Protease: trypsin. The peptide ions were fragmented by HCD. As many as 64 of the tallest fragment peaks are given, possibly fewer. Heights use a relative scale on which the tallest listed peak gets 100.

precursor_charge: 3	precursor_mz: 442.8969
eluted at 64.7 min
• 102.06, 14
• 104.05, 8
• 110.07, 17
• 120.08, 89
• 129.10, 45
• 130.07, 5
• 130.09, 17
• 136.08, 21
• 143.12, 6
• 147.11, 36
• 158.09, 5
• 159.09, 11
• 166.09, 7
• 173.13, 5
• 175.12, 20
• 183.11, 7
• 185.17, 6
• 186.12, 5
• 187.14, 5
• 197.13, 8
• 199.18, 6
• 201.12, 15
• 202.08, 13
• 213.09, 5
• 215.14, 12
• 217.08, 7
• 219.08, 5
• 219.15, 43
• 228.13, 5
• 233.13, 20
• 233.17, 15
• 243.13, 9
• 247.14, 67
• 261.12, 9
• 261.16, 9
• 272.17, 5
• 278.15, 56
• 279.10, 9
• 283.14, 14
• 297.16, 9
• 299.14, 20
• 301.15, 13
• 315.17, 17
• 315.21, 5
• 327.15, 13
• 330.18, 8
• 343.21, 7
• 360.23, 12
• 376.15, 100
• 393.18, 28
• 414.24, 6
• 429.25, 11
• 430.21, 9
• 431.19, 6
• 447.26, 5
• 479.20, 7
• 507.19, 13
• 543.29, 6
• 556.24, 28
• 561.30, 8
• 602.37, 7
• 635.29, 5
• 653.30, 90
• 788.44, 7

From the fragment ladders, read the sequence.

The precursor is at m/z 442.8969, its charge is 3+, and its neutral mass is 1325.669 Da.

y series, read from the C-terminus, beginning at water plus a proton (19.018):
y1 147.11: +128.09 = K
y2 278.15: +131.04 = M
y3 393.18: +115.03 = D
y4 556.24: +163.06 = Y
y5 653.30: +97.06 = P
Last y ion to MH+: 673.38 = a gap, not read here

The b series is read from the N-terminus and starts from a proton (1.007):
b2 247.14: +246.13 = tentatively F + V, order unknown
b3 360.23: +113.09 = L/I
b4 447.26: +87.03 = S
b5 561.30: +114.04 = N

Given the precursor mass, the b ion at 561.30 and the y ion at 653.30 break bonds that are 113.08 apart: L/I

Partial sequence: [246.13]LSNLPYDMK. Read L as L or I.

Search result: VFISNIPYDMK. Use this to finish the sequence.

VF weighs 246.137, for the gap of 246.13.
Total: 1325.669 Da calculated, 1325.669 Da from the precursor.

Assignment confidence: 0.99
Marked peaks:
104.05	Imm-M
120.08	Imm-F
129.10	y1-H2O
130.09	y1-NH3
136.08	Imm-Y
147.11	y1
173.13	internal IS-CO
183.11	internal IS-H2O
201.12	internal IS
202.08	internal SN
219.15	a2
228.13	internal NI
233.17	internal FI-CO
247.14	b2
261.12	y2-NH3
261.16	internal FI
278.15	y2
279.10	internal YD
297.16	internal ISN-H2O
315.17	internal ISN
327.15	y5(2+)
360.23	b3
376.15	y3-NH3
393.18	y3
429.25	b4-H2O
447.26	b4
507.19	internal PYDM
543.29	b5-H2O
556.24	y4
561.30	b5
635.29	y5-H2O
653.30	y5